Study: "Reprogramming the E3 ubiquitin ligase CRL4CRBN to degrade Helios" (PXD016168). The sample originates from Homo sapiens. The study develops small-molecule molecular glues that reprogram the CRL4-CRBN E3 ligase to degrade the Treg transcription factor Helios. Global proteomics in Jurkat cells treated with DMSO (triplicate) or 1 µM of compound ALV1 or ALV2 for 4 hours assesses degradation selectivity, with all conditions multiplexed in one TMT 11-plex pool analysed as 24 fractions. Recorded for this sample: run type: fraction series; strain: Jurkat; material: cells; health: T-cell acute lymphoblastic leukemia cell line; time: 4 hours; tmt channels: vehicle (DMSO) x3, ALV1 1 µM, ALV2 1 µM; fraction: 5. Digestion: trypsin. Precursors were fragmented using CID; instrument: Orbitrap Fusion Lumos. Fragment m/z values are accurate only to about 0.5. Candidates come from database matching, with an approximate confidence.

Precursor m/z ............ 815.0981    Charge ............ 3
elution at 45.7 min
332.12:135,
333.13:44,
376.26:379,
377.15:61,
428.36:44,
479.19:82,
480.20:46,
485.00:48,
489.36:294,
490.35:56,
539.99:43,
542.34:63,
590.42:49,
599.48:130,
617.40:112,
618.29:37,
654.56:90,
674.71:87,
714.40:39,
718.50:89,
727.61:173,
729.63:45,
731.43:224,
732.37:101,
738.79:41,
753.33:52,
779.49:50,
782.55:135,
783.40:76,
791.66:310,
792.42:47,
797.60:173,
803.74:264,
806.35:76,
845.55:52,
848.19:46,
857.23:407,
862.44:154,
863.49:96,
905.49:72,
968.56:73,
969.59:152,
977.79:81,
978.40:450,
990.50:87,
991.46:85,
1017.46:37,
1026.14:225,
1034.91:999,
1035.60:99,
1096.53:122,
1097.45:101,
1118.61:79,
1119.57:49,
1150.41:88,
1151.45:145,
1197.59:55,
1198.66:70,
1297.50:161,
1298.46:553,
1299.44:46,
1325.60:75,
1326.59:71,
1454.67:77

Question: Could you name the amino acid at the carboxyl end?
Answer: K = lysine.

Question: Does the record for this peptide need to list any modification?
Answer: Yes. To be listed: a TMT 6/10/11-plex tag on the N-terminus and a TMT 6/10/11-plex tag on K20.

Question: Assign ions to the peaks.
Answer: 1034.91 (b19^2) | 978.40 (b18^2) | 857.23 (b16^2) | 376.26 (y1) | 791.66 (b15^2) | 489.36 (y2) | 731.43 (y4) | 727.61 (b14^2) | 862.44 (y5) | 782.55 (b15-H2O^2) | 599.48 (b12^2 or y3-H2O) | 1096.53 (b11) | 617.40 (y3) | 1097.45 (b11 iso1) | 732.37 (y4 iso1) | 863.49 (y5 iso1) | 654.56 (b13-H2O^2) | 718.50 (b14-H2O^2) | 990.50 (y6) | 1118.61 (y7) | 1325.60 (b13) | 968.56 (b10) | 1326.59 (b13 iso1) | 542.34 (b4) | 377.15 (y1 iso1) | 490.35 (y2 iso1) | 1197.59 (b12) | 753.33 (b7) | 590.42 (b12-H2O^2) | 1119.57 (y7 iso1) | 428.36 (b2) | 714.40 (y4-NH3) | 618.29 (y3 iso1)

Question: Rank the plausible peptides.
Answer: [+229.1629]-PTGGPGGGGTQTQQQMNQLK[+229.1629]
Estimated confidence: 0.99